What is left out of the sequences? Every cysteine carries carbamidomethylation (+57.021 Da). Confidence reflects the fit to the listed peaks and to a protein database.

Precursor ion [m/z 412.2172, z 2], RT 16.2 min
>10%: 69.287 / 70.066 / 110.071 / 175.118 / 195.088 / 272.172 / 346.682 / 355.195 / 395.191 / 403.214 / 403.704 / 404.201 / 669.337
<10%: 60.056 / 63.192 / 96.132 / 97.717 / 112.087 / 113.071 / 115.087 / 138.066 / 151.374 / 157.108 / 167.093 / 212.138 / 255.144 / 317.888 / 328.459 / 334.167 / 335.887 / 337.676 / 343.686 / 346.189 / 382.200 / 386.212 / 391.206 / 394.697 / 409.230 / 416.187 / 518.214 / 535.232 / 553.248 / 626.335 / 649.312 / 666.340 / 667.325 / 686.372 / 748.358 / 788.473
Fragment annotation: 175.118 = y1 +R | 272.172 = y2 +P | 386.212 = y3 +N | 686.372 = y6 +GSR | 343.686 = y6++ | 195.088 = b2 +HG | 649.312 = b6 | 157.108 = y1-H2O | 255.144 = y2-NH3 | 669.337 = y6-NH3 | 535.232 = b5-NH3 | 167.093 = a2 | 403.214 = prec-H2O++ | 403.704 = prec-NH3++ | 70.066 = immonium P | 110.071 = immonium H | 112.087 = immonium R-NH3
Rank 1: HGSRNPR, 0.98
Monoisotopic mass: 822.4209 Da
Precursor mass error: -1.3 ppm
Explained intensity: 45%
Bonds covered: 5 of 6
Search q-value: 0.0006
Protein: Filaggrin (FLG, P20930)
Residues: 1628-1634

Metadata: Sample: Homo sapiens. Recorded for this sample: material: healthy skin; clinical group: healthy volunteer. The proteins were cleaved with trypsin. MS2 spectra: HCD, acquired on Q Exactive.